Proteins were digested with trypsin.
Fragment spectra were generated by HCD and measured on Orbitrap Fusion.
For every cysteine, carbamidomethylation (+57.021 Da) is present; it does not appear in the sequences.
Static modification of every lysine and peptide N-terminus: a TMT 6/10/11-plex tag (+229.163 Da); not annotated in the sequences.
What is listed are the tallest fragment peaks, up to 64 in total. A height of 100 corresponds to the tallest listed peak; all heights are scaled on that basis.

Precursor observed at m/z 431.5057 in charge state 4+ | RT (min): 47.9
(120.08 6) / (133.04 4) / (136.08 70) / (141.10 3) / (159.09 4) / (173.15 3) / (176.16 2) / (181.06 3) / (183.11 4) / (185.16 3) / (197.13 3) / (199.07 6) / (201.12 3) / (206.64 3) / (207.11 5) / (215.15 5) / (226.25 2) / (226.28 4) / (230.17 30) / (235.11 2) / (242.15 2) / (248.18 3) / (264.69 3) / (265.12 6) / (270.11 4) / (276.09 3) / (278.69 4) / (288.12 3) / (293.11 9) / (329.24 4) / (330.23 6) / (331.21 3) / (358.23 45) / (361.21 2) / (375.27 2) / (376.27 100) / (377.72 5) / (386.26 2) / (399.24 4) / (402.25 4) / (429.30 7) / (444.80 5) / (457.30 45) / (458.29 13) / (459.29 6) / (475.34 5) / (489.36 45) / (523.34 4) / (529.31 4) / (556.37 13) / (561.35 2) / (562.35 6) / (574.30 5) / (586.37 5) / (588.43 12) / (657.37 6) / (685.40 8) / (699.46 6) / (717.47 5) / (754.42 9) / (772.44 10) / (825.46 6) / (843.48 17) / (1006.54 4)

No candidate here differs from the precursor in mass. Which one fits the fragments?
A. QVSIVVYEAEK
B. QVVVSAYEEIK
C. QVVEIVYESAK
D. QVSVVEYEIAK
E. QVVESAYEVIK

Option E. The counts of b and y ions that match are 3 for A, 5 for B, 5 for C, 3 for D and 11 for E.

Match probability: 0.99
Fragment ions: immonium Y at 136.08 | int. AY-28 at 207.11 | intact tag at 230.17 | int. AY at 235.11 | int. YE-28 at 265.12 | int. ESA-18 at 270.11 | int. ESA at 288.12 | int. YE at 293.11 | a1 at 330.23 | b1 at 358.23 | y1 at 376.27 | a2 at 429.30 | b2 at 457.30 | y2 at 489.36 | b3 at 556.37 | y3 at 588.43 | b4 at 685.40 | y4-18 at 699.46 | y4 at 717.47 | b5-18 at 754.42 | b5 at 772.44 | b6-18 at 825.46 | b6 at 843.48 | b7 at 1006.54